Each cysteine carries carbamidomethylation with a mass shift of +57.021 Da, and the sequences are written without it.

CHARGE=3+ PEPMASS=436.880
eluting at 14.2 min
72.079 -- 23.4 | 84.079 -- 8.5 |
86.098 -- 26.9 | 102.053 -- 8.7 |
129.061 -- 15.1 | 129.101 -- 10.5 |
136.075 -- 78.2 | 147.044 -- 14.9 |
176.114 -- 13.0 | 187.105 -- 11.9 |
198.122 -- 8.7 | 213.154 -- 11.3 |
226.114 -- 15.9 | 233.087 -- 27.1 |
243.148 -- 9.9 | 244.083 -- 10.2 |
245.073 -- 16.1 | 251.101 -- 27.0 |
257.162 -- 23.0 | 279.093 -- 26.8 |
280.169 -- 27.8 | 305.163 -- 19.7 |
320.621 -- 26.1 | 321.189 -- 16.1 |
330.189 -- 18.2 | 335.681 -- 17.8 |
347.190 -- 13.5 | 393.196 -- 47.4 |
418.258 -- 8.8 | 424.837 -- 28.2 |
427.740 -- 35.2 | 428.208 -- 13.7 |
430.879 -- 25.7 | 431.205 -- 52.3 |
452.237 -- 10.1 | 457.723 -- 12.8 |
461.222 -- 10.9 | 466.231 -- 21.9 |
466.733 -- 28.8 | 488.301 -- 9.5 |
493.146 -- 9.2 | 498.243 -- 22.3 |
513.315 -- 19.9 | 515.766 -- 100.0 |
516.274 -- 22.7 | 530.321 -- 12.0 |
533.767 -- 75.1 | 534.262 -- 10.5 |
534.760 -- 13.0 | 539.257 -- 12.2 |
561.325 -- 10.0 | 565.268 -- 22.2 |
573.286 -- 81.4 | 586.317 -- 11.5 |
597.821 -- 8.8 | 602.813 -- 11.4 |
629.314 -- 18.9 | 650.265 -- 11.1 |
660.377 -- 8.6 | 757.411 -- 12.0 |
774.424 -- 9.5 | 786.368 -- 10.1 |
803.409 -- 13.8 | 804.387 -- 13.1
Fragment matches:
72.079: V immonium
136.075: Y immonium
251.101: a2
279.093: b2
280.169: y5++
335.681: y6-H2O++
393.196: y7-H2O++
430.879: precursor-H2O+++
431.205: precursor-NH3+++
457.723: y8-NH3++
466.231: y8++
488.301: y4
515.766: y9++
573.286: y10++
786.368: y7-NH3
803.409: y7
Suggested sequence: YDVQDEAANKR [98%]
PTMs: none | Formula: C54H85N17O21 | Calculated monoisotopic mass: 1307.6106 Da | Share of listed intensity explained: 42% | Cleavages seen: 6 of 10 | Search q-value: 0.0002 | From protein: Dienelactone hydrolase domain-containing protein (L484_010045, W9SA73) | Protein positions: 212-222

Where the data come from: The material is from Morus alba. Sample conditions: material: suspension culture cells; extract: total protein, phenol extraction, tryptic digest. The proteins were cleaved with trypsin. The instrument in this experiment was 6550 iFunnel Q-TOF LC/MS; ions were fragmented by CID.